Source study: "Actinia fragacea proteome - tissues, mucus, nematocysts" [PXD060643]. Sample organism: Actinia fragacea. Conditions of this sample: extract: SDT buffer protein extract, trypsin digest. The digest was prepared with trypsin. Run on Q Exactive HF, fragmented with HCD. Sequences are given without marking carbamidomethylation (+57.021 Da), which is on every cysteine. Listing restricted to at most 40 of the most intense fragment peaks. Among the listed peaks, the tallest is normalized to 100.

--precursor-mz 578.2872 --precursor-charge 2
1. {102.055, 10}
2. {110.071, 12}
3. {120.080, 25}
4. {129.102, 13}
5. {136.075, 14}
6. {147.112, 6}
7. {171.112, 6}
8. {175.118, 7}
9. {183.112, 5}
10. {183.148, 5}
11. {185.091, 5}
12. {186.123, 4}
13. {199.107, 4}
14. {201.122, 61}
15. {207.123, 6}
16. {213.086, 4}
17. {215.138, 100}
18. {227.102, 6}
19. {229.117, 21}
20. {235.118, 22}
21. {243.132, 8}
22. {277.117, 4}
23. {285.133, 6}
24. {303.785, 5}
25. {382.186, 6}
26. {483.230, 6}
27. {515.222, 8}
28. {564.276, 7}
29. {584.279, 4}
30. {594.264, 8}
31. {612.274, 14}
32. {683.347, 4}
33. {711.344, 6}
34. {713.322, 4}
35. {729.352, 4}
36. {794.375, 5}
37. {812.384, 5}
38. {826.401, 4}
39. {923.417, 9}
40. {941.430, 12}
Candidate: DLTPHFTEPV
Estimated confidence: 99%
Competing matches: n/a
Modifications: none
Molecular formula: C53H78N12O17
Monoisotopic mass: 1154.5608 Da
Error: -0.8 ppm
Intensity explained: 79%
Cleavages seen: 7 of 9
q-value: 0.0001
Precursor neutral mass: 1154.560 Da
Peptide ends: one end was not made by the enzyme
Order taken from the database: D1-L2, P9-V10
Ion assignments:
102.055,imm. E
110.071,imm. H
120.080,imm. F
171.112,int TP-CO
199.107,int TP
201.122,a2
207.123,int PH-CO
215.138,y2
227.102,int EP
229.117,b2
235.118,int PH
285.133,int HF
382.186,int PHF
483.230,int TPHF
515.222,int HFTE
564.276,b5
612.274,int PHFTE
683.347,a6
711.344,b6
729.352,y6
794.375,b7-H2O
812.384,b7
826.401,y7
923.417,b8-H2O
941.430,b8